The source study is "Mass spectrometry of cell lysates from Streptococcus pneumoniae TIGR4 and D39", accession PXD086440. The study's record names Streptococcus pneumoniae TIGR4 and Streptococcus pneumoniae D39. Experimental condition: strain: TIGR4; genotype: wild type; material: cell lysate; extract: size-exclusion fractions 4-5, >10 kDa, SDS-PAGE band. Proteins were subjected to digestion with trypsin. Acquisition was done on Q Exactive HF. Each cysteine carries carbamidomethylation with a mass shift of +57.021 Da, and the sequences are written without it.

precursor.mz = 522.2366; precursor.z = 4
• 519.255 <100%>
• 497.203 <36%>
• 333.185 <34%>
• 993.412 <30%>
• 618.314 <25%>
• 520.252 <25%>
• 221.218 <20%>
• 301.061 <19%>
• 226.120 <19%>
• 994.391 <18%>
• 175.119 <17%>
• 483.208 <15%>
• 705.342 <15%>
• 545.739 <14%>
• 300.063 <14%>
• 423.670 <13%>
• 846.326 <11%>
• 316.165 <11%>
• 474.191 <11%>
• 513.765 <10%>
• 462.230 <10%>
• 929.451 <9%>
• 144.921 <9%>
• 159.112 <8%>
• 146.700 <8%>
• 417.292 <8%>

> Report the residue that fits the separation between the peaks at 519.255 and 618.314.
gap=99.059; residue=valine (V); residue mass=99.068

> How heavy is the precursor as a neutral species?
It is 2084.917 Da, since (m/z − 1.00728) × 4 gives that value.

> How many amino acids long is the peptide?
Residue count: 17.

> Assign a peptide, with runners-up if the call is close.
* FM(ox)HHYNFPQYSVGETGR, secure, 99%

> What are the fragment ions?
m/z 175.119: y1+
m/z 316.165: y3-NH3+
m/z 333.185: y3+
m/z 423.670: b6++
m/z 462.230: y4+
m/z 497.203: b7++
m/z 519.255: y5+
m/z 545.739: b8++
m/z 618.314: y6+
m/z 705.342: y7+
m/z 846.326: b6+
m/z 993.412: b7+

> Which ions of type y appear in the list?
y1, y3, y4, y5, y6 and y7.

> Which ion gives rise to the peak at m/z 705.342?
m/z 705.342, ion y7+, the last 7 residues (SVGETGR), charge 1+.